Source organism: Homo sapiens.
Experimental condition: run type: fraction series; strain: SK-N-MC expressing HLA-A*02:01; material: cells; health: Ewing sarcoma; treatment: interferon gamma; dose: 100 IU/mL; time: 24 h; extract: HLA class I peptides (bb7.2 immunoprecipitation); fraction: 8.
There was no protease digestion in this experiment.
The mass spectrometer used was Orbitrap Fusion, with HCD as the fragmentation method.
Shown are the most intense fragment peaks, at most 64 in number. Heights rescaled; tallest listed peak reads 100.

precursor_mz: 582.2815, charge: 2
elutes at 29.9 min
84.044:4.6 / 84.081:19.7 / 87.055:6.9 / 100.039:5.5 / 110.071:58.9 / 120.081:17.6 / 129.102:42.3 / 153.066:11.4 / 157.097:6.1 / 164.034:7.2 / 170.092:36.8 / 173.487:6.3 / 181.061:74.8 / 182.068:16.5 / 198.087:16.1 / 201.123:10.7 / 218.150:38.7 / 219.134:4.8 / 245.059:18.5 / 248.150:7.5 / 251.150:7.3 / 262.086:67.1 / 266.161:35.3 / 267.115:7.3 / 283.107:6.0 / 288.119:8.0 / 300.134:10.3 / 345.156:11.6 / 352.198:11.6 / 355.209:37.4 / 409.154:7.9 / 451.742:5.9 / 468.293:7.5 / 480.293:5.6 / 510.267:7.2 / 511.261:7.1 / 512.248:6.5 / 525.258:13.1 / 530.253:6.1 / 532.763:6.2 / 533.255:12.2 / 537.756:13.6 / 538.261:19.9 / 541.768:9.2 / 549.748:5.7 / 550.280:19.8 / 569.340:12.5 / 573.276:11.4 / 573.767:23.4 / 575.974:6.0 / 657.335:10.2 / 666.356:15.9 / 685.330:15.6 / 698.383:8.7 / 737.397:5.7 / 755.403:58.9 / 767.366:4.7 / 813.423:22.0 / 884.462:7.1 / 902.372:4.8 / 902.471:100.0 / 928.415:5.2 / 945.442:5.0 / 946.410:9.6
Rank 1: NM[Oxidation]FGETLHKA
Estimated probability: 0.99
Formula: C50H78N14O16S
Theoretical neutral mass: 1162.5441 Da
Precursor mass error: +3.7 ppm
Explained intensity: 62%
Bonds covered: 9 of 9
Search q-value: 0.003
Protein: Neurofibromin (NF1, P21359)
Species: Homo sapiens
Observed mass: 1162.548 Da
Order not fixed by the main ion series: none
Labelled peaks:
| m/z | ion |
|---|---|
| 218.150 | y2 |
| 355.209 | y3 |
| 468.293 | y4 |
| 569.340 | y5 |
| 698.383 | y6 |
| 755.403 | y7 |
| 902.471 | y8 |
| 451.742 | y8++ |
| 525.258 | y9++ |
| 262.086 | b2 |
| 409.154 | b3 |
| 946.410 | b8 |
| 537.756 | b9++ |
| 201.123 | y2-NH3 |
| 737.397 | y7-H2O |
| 884.462 | y8-H2O |
| 198.087 | b2-CH4SO |
| 245.059 | b2-NH3 |
| 345.156 | b3-CH4SO |
| 87.055 | a1 |
| 550.280 | precursor-CH4SO++ |
| 573.276 | precursor-H2O++ |
| 573.767 | precursor-NH3++ |
| 251.150 | int. LH |
| 266.161 | int. HK |
| 288.119 | int. GET |
| 352.198 | int. TLH |
| 480.293 | int. TLHK |
| 84.044 | immonium E-H2O |
| 84.081 | immonium K-NH3 |
| 110.071 | immonium H |
| 120.081 | immonium F |